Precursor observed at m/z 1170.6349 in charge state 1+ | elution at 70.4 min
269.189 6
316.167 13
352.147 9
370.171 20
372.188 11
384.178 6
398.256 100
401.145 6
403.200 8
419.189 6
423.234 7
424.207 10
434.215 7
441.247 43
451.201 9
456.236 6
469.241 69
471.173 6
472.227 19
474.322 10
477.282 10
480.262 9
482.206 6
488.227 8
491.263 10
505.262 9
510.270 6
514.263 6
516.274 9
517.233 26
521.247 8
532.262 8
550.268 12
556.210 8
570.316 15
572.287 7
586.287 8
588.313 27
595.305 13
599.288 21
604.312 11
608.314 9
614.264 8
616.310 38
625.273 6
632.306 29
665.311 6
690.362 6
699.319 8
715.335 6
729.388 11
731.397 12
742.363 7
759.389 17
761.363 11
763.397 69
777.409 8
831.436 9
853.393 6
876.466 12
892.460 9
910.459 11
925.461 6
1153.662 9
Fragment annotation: {"y5": 595.305, "y7 +PA": 763.397, "y8 +F": 910.459, "b4": 505.262, "b7 +ASN": 777.409, "b8 +V": 876.466, "y8-18": 892.460, "b7-18": 759.389, "a4": 477.282}
Best candidate: FIFPASNVYL (99%)
Modifications: none | Formula: C59H83N11O14 | Mass error: +13.3 ppm | Bonds covered: 6 of 9 | Observed mass: 1169.628 Da

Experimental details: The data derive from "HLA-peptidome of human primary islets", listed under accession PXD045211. Sample source (organism): Homo sapiens. Sample conditions: material: pancreatic islets; clinical group: non-diabetic donor; treatment: none (untreated); extract: HLA class I-bound peptides (W6/32 immunoprecipitation). Protease digestion: not performed. What were the spectra measured on? timsTOF SCP.